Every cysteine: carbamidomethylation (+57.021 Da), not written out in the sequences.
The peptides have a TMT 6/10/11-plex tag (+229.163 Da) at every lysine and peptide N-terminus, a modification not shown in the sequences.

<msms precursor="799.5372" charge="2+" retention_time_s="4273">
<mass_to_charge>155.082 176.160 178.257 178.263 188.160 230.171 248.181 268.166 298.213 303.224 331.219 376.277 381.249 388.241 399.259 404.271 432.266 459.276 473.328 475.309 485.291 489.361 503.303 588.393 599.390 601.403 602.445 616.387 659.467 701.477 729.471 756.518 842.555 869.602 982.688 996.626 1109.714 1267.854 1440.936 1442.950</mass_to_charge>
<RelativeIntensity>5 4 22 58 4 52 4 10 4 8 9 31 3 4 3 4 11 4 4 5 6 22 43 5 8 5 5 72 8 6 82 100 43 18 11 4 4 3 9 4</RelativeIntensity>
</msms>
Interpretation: TTALLLPGIIK, very strong
Mods: only the fixed ones; Elemental formula: C70[13C]8H138N14[15N]2O18; Calculated monoisotopic mass: 1597.0584 Da; Backbone bonds with an ion: 10 of 10; Stretches of unproven order: none
Assignments: [(756.518, "y5"), (729.471, "b5"), (616.387, "b4"), (230.171, "intact tag"), (842.555, "b6"), (503.303, "b3"), (376.277, "y1"), (489.361, "y2"), (869.602, "y6"), (982.688, "y7"), (432.266, "b2"), (268.166, "int. LPG"), (331.219, "b1"), (303.224, "a1"), (659.467, "y4"), (701.477, "a5"), (485.291, "b3-H2O"), (475.309, "a3"), (155.082, "int. PG"), (588.393, "a4"), (602.445, "y3"), (996.626, "b8"), (298.213, "int. ALL"), (404.271, "a2"), (1109.714, "b9"), (399.259, "int. TALL"), (381.249, "int. LLPG"), (1267.854, "y10")]

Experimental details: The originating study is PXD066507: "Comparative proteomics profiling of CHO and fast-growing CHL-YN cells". The sample was taken from Cricetulus griseus. Recorded for this sample: tmt channels: CHO-K1-IgG cells, CHL-YN-IgG cells, lung tissue (triplicates); fraction: 23. The sample was digested using trypsin. The spectra come from Orbitrap Fusion Lumos, and fragmentation was by HCD.